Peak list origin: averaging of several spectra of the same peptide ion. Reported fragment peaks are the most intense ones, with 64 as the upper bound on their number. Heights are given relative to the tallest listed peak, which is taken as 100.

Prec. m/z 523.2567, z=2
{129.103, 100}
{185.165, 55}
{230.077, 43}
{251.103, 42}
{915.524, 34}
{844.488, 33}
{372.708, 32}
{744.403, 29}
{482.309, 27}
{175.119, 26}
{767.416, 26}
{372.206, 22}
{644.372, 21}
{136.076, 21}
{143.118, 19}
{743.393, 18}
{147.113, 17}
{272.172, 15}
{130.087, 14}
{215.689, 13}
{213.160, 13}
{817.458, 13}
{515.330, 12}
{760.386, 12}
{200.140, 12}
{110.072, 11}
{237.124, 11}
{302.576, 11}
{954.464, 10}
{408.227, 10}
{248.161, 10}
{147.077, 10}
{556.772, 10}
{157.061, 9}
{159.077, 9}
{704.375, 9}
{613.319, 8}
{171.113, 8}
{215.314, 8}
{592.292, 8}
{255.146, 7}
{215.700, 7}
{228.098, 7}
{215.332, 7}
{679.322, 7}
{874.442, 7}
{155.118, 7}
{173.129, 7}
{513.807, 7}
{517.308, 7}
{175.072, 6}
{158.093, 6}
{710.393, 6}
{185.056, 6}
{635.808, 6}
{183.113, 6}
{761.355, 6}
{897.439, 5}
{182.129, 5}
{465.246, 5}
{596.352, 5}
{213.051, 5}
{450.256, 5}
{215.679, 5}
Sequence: DYGNNPLPR (0.99)
Cleavages seen: 6 of 8
Interpreted peaks:
* 251.103 = a2
* 482.309 = y4
* 175.119 = y1
* 767.416 = y7
* 136.076 = immonium Y
* 272.172 = y2
* 255.146 = y2-NH3
* 158.093 = y1-NH3
* 710.393 = y6
* 596.352 = y5

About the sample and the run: Origin (species): Escherichia coli. The experiment used HCD for fragmentation.